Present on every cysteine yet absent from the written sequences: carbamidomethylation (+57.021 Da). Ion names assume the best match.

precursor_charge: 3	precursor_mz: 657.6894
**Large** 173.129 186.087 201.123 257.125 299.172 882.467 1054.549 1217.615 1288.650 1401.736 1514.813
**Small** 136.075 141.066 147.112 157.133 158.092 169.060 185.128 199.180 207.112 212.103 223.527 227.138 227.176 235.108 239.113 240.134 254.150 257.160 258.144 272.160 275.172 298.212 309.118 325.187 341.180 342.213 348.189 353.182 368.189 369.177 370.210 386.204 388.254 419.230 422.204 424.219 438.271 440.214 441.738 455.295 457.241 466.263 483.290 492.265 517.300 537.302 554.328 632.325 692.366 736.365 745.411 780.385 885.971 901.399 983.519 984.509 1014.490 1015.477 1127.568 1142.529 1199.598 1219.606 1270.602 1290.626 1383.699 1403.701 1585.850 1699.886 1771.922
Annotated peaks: [(147.112, "y1"), (275.172, "y2"), (388.254, "y3"), (517.300, "y4"), (632.325, "y5"), (745.411, "y6"), (882.467, "y7"), (441.738, "y7++"), (983.519, "y8"), (492.265, "y8++"), (1054.549, "y9"), (1217.615, "y10"), (1288.650, "y11"), (1401.736, "y12"), (1514.813, "y13"), (1585.850, "y14"), (1699.886, "y15"), (885.971, "y16++"), (201.123, "b2"), (272.160, "b3"), (386.204, "b4"), (457.241, "b5"), (257.160, "y2-H2O"), (258.144, "y2-NH3"), (1199.598, "y10-H2O"), (692.366, "y12-H2O++"), (254.150, "b3-H2O"), (368.189, "b4-H2O"), (369.177, "b4-NH3"), (440.214, "b5-NH3"), (173.129, "a2"), (157.133, "int(LA-CO)"), (158.092, "int(AN-CO)"), (185.128, "int(LA)"), (186.087, "int(AN)"), (199.180, "int(LL-CO)"), (207.112, "int(AY-CO)"), (227.176, "int(LL)"), (235.108, "int(AY)"), (239.113, "int(TH)"), (257.125, "int(ANA)"), (298.212, "int(ALL)"), (299.172, "int(LAN)"), (348.189, "int(LAY)"), (370.210, "int(LANA)"), (419.230, "int(LAYA)"), (136.075, "Imm-Y")]
First choice: SLANALLAYATHIDELQK
Conf.: 0.99
Not ruled out: none close
Molecular formula: C88H143N23O28; Mass error: -0.5 ppm; Intensity explained: 87%; Backbone bonds with an ion: 16 of 17; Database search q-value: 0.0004

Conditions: This sample is of Verticillium dahliae JR2 origin. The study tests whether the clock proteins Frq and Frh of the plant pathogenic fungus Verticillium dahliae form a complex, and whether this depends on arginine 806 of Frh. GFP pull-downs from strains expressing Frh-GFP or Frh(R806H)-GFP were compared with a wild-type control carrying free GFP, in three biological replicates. Digestion of the proteins employed trypsin. Instrument | Q Exactive HF. Fragment m/z values are singly charged equivalents where a charge could be assigned, and as recorded otherwise.